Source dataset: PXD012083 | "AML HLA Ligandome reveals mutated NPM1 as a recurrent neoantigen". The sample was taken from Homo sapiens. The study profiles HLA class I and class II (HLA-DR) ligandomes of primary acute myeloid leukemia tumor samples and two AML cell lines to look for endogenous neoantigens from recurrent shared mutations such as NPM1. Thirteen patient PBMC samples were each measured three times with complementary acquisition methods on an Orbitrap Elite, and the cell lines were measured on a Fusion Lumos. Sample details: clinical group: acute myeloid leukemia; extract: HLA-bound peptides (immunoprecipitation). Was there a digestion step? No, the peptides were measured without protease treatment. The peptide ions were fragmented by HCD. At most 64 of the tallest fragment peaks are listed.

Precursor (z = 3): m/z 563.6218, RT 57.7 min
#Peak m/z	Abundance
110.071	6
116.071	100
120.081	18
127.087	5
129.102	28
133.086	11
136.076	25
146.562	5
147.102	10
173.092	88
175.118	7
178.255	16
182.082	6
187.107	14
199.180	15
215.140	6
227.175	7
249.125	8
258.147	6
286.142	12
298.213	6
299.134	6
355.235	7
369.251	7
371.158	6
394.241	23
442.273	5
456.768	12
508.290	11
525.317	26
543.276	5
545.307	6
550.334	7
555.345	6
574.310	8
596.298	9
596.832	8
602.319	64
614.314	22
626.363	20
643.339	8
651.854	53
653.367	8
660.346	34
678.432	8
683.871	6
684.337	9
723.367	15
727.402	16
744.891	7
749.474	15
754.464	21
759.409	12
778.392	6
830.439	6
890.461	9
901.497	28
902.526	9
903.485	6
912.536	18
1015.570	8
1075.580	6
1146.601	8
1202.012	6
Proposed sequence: DGLEKAIYKGPGSEAGP
How sure: 0.99
PTMs: none
Monoisotopic mass: 1687.8417 Da
Precursor mass error: +1.1 ppm
Matched intensity: 34%
Cleavages seen: 9 of 16
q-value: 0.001
Protein match: Catechol O-methyltransferase (COMT, P21964)
Location: 255-271
Protein's organism: Homo sapiens
Order taken from the database: D1-L3, E4-K5, K9-G10, P11-E14
Matched peaks: 116.071 [y1] | 136.076 [imm(Y)] | 173.092 [y2] | 258.147 [a3] | 286.142 [b3] | 299.134 [internal-GPGS] | 371.158 [internal-PGSE] | 543.276 [b5] | 596.298 [b6-H2O] | 614.314 [b6] | 723.367 [b14++] | 727.402 [b7] | 778.392 [b16-H2O++] | 890.461 [b8] | 1075.580 [b10]